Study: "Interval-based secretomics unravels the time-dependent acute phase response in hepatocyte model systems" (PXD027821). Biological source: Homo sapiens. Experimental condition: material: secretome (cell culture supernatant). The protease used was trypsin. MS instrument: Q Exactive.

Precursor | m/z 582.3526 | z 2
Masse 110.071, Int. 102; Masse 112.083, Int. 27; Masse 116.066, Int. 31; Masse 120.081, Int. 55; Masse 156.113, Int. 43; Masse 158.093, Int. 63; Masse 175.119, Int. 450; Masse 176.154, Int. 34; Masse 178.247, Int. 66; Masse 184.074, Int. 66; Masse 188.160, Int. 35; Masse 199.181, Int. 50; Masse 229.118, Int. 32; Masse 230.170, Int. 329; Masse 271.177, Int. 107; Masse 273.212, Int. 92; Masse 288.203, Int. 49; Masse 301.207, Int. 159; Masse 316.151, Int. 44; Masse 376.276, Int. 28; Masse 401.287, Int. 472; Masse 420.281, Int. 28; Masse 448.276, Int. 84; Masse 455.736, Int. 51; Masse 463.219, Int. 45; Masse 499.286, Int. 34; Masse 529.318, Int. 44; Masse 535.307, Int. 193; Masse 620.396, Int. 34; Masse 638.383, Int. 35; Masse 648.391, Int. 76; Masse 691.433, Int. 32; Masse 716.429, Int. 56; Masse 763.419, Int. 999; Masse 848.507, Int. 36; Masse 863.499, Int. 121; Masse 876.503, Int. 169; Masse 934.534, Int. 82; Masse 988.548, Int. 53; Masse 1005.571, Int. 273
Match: [TMT6plex]-AFSIDIIR, secure
Share of listed intensity explained: 78%
Backbone bonds with an ion: 7 of 7
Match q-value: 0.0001
Protein: Microtubule-actin cross-linking factor 1, isoforms 6/7 (MACF1, O94854)
Protein positions: 1843-1850
Organism: Homo sapiens
Measured neutral mass: 1162.691 Da
Residues the ladder does not order: none
Fragment matches:
Masse 110.071, Int. 102 <n/a>; Masse 112.083, Int. 27 <n/a>; Masse 116.066, Int. 31 <n/a>; Masse 120.081, Int. 55 <imm(F)>; Masse 156.113, Int. 43 <n/a>; Masse 158.093, Int. 63 <y1-NH3>; Masse 175.119, Int. 450 <y1>; Masse 176.154, Int. 34 <n/a>; Masse 178.247, Int. 66 <n/a>; Masse 184.074, Int. 66 <n/a>; Masse 188.160, Int. 35 <n/a>; Masse 199.181, Int. 50 <n/a>; Masse 229.118, Int. 32 <internal-ID>; Masse 230.170, Int. 329 <cleaved tag>; Masse 271.177, Int. 107 <y2-NH3>; Masse 273.212, Int. 92 <a1>; Masse 288.203, Int. 49 <y2>; Masse 301.207, Int. 159 <b1>; Masse 316.151, Int. 44 <internal-SID>; Masse 376.276, Int. 28 <n/a>; Masse 401.287, Int. 472 <y3>; Masse 420.281, Int. 28 <a2>; Masse 448.276, Int. 84 <b2>; Masse 455.736, Int. 51 <n/a>; Masse 463.219, Int. 45 <internal-FSID>; Masse 499.286, Int. 34 <y4-NH3>; Masse 529.318, Int. 44 <n/a>; Masse 535.307, Int. 193 <b3>; Masse 620.396, Int. 34 <a4>; Masse 638.383, Int. 35 <n/a>; Masse 648.391, Int. 76 <b4>; Masse 691.433, Int. 32 <n/a>; Masse 716.429, Int. 56 <y6>; Masse 763.419, Int. 999 <b5>; Masse 848.507, Int. 36 <a6>; Masse 863.499, Int. 121 <y7>; Masse 876.503, Int. 169 <b6>; Masse 934.534, Int. 82 <n/a>; Masse 988.548, Int. 53 <n/a>; Masse 1005.571, Int. 273 <n/a>